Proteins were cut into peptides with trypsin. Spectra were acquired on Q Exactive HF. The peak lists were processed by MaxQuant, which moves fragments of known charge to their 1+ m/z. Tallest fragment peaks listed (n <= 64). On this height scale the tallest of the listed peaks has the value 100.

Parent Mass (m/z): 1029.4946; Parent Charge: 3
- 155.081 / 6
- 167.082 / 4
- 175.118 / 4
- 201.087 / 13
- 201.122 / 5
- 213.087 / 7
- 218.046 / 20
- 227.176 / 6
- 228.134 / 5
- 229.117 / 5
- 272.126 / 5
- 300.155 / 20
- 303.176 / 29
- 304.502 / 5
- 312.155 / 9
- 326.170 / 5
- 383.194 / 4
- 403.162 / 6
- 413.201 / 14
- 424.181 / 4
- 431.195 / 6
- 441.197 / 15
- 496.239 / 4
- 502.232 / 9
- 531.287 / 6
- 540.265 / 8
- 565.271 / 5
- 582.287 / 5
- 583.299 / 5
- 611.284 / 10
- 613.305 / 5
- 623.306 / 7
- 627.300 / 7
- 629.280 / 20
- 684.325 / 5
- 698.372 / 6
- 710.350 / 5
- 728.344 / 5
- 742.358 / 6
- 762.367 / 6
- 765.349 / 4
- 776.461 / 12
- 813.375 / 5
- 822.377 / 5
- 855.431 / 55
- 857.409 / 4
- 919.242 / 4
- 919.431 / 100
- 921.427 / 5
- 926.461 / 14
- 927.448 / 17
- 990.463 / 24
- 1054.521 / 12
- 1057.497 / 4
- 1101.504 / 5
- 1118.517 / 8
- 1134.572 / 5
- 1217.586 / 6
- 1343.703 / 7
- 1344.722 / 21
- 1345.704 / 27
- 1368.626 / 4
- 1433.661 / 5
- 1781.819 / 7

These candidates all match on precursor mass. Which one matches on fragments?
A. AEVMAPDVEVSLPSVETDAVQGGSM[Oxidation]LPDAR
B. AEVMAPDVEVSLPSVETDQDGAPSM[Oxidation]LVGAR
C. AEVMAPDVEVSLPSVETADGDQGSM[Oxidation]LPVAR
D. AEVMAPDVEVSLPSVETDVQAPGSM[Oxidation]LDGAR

D, i.e. AEVMAPDVEVSLPSVETDVQAPGSM[Oxidation]LDGAR. Matched b and y ions per candidate: 9 for A, 9 for B, 7 for C and 15 for D.

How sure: 99%
Annotation: 175.118 is y1+; 303.176 is y3+; 531.287 is y5+; 765.349 is y7+; 822.377 is y8+; 919.431 is y9+; 990.463 is y10+; 1118.517 is y11+; 1217.586 is y12+; 1433.661 is y14+; 201.087 is b2+; 300.155 is b3+; 431.195 is b4+; 502.232 is b5+; 813.375 is b8+; 855.431 is y9-CH4SO+; 926.461 is y10-CH4SO+; 1054.521 is y11-CH4SO+; 1101.504 is y11-NH3+; 312.155 is PDV internal; 383.194 is APDV internal; 413.201 is PSVE internal; 441.197 is PDVE internal; 540.265 is PDVEV internal; 627.300 is PDVEVS internal; 629.280 is PSVETD internal